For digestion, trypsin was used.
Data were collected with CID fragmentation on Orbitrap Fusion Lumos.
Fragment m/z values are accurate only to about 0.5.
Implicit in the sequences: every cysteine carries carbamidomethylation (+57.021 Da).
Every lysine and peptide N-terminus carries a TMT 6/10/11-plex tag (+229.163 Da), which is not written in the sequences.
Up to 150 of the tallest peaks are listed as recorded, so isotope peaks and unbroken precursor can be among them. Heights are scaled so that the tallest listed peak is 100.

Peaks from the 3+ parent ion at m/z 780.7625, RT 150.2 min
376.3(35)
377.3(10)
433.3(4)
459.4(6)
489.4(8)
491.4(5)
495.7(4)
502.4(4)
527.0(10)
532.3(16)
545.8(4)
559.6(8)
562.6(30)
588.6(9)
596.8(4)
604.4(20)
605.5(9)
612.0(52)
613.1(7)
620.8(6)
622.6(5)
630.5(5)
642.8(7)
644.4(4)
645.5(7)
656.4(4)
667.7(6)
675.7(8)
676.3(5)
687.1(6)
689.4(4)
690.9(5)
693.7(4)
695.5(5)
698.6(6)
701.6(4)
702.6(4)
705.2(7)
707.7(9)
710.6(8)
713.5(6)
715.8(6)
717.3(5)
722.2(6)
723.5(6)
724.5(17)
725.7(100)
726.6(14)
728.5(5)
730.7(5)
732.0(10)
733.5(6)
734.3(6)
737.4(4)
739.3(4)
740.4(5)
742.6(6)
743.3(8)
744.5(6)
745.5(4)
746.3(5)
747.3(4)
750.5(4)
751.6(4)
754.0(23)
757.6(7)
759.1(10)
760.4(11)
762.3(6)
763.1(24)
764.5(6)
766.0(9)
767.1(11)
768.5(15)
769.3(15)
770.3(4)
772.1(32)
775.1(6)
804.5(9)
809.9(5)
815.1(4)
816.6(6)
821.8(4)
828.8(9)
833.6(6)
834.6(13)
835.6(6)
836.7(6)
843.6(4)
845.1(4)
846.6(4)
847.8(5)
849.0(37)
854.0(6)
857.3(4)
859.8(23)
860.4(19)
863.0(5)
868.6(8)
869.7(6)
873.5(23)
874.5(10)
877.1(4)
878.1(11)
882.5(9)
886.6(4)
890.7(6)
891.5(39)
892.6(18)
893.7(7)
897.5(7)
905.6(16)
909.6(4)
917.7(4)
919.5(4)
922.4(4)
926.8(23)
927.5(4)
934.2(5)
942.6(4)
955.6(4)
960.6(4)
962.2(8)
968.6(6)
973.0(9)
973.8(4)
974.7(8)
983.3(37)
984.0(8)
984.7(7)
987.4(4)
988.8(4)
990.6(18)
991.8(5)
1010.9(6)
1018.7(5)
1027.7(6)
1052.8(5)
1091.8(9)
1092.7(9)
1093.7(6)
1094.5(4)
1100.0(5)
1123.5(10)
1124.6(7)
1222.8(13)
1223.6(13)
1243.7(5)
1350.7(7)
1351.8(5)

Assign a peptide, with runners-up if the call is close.
TGVAFFEAAVQVGTEDLK [high]

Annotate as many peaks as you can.
y1 376.3
y1 M+1 377.3
a3 459.4
y2 489.4
b8^2 527.0
b9^2 562.6
y3 604.4
y3 M+1 605.5
b10^2 612.0
b12^2 725.7
y4 733.5
b13^2 754.0
b14^2 804.5
y5 834.6
y5 M+1 835.6
y6-H2O 873.5
y6 891.5
y6 M+1 892.6
b16^2 926.8
b17^2 983.3
y7 990.6
y7 M+1 991.8
b9 1123.5
b9 M+1 1124.6
b10 1222.8
b11 1350.7
b11 M+1 1351.8

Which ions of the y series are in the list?
y1, y2, y3, y4, y5, y6 and y7.

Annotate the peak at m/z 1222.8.
The m/z 1222.8 peak is b10, meaning the first 10 residues (TGVAFFEAAV), charge 1+.

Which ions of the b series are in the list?
b8, b9, b10, b11, b12, b13, b14, b16 and b17.

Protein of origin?
G-protein-signaling modulator 1 (GPSM1, Q86YR5), residues 46 to 63.